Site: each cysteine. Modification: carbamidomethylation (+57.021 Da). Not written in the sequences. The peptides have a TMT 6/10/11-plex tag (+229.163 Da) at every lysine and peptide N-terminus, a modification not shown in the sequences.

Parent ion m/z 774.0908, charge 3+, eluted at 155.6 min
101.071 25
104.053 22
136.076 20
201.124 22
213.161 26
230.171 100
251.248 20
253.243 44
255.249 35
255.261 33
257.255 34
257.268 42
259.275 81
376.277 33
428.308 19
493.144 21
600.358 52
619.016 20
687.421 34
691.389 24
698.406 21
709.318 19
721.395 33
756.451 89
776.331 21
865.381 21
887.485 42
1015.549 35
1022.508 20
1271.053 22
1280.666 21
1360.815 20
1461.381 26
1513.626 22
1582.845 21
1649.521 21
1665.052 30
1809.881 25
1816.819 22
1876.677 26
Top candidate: VVGDVGMAGVAIDSVEDTK
How sure: probable
PTMs: only the fixed ones
Chemical formula: C94[13C]8H172N22[15N]2O34S
Theoretical neutral mass: 2319.2398 Da
Share of listed intensity explained: 34%
Bonds covered: 7 of 18
Observed mass: 2319.251 Da
Peaks accounted for:
  104.053 immonium M
  230.171 tag ion
  376.277 y1
  428.308 b2
  600.358 b4
  721.395 y4
  756.451 b6
  887.485 b7
  1015.549 b9

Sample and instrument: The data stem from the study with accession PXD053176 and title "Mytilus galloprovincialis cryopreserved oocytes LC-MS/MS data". The specimen is from Mytilus galloprovincialis. Experimental condition: material: oocytes; multiplexed conditions: seawater control, DMSO 1.5 M, ethylene glycol 1.5 M, each cryoprotectant with flash freezing or monitored slow freezing; fraction: 3. Digested with trypsin. Spectra from LTQ Orbitrap Elite.